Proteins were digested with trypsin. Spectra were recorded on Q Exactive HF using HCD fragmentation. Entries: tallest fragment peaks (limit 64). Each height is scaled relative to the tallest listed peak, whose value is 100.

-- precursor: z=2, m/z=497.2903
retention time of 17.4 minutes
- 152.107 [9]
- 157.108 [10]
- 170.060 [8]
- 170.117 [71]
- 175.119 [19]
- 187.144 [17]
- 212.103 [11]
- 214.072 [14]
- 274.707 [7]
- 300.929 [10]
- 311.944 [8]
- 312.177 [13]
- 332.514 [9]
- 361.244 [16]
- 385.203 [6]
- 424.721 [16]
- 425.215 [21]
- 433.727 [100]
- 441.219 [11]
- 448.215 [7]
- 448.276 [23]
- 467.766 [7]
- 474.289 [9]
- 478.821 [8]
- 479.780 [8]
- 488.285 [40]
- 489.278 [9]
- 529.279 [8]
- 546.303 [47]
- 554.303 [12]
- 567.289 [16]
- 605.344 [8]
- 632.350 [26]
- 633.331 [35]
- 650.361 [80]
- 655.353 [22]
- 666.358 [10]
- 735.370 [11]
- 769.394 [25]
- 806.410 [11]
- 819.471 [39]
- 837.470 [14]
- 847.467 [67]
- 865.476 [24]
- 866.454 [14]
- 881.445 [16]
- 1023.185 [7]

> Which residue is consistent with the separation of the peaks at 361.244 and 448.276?
Gap: 87.032 | Match: serine (S) | Residue mass: 87.032

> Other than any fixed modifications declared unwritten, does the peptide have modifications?
Yes. To report: hydroxyisobutyrylation on K6.

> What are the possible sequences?
RFLESK(hib)K
Certainty: high, 85%

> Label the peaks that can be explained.
847.467 [b6]; 546.303 [b4]; 488.285 [prec-H2O^2]; 819.471 [a6]; 633.331 [b5]; 448.276 [y3]; 361.244 [y2]; 837.470 [y6]; 605.344 [a5]; 529.279 [b4-NH3]

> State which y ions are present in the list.
y2, y3 and y6.

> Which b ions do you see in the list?
b4, b5 and b6.

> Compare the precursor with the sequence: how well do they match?
By calculation the m/z is 497.2900, which means an error of +0.6 ppm.

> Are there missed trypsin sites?
1; cleavage was missed after R1.